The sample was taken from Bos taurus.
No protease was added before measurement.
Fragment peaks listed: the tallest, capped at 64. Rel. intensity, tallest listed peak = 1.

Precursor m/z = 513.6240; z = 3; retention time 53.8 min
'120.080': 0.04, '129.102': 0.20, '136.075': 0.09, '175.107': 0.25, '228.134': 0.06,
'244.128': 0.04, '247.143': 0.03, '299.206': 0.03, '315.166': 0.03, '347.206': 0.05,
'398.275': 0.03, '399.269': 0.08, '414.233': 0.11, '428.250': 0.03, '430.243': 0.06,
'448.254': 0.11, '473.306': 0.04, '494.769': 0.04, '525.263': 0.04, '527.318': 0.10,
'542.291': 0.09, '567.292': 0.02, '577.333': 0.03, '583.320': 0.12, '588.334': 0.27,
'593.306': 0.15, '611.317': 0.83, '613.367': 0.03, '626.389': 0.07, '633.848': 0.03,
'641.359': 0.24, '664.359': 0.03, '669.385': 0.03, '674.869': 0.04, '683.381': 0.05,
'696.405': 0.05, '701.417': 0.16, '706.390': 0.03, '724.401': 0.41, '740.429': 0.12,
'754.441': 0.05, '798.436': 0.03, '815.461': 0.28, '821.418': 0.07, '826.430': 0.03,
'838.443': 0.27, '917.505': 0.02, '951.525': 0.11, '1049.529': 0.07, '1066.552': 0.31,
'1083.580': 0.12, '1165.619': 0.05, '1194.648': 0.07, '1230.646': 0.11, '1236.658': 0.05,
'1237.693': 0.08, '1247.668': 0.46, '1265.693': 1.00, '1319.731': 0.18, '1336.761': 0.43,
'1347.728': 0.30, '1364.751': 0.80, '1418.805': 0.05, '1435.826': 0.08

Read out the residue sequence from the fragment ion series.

The neutral mass is 1537.850 Da for the 3+ precursor at m/z 513.6240.

y series, C-terminal end first, starting from the mass of water plus a proton (19.018):
y? 175.107: +156.089 = possibly R, or G + V (order not shown)
y? 473.306: +298.199 = a stretch of undetermined residues
y? 588.334: +115.028 = D
y? 701.417: +113.083 = L/I
y? 815.461: +114.044 = N
MH+ minus the last y ion: 723.40 = a stretch of undetermined residues

b series, N-terminal residue first, counted from a proton (1.007):
b? 347.206: +346.199 = a stretch of undetermined residues
b? 448.254: +101.048 = T
b? 611.317: +163.063 = Y
b? 724.401: +113.084 = L/I
b? 838.443: +114.042 = N
b? 951.525: +113.082 = L/I
b? 1066.552: +115.027 = D
b? 1194.648: +128.096 = K
b? 1265.693: +71.045 = A
b? 1364.751: +99.058 = V
From the final b ion to the whole peptide (MH+ minus water): 156.10 = possibly R, or G + V (order not shown)

Result: <gap 346.199>TYLNLDKAV<gap 156.089>, incomplete where a mass is shown. Any L could be I.

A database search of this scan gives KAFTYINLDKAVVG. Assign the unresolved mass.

346.199 Da is KAF, whose residues add up to 346.200.
156.089 Da is VG, whose residues add up to 156.090.
The peptide's calculated mass is 1537.850 Da.

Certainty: confident, 99%
What each peak is: 1265.693 -> b11; 611.317 -> b5; 1364.751 -> b12; 1247.668 -> b11-H2O; 1336.761 -> a12; 724.401 -> b6; 1066.552 -> b9; 1347.728 -> b12-NH3; 815.461 -> y8; 588.334 -> y6; 838.443 -> b7; 175.107 -> y2; 701.417 -> y7; 593.306 -> b5-H2O; 583.320 -> a5; 951.525 -> b8; 448.254 -> b4; 414.233 -> DKAV internal; 136.075 -> imm(Y); 1237.693 -> a11; 1194.648 -> b10; 1049.529 -> b9-NH3; 821.418 -> b7-NH3; 228.134 -> IN internal; 430.243 -> b4-H2O; 347.206 -> b3; 696.405 -> a6; 473.306 -> y5; 244.128 -> DK internal; 525.263 -> b9-NH3 2+; 120.080 -> imm(F); 428.250 -> LDKA internal; 706.390 -> b6-H2O; 315.166 -> DKA internal; 299.206 -> KAV internal; 398.275 -> KAVV internal; 798.436 -> y8-NH3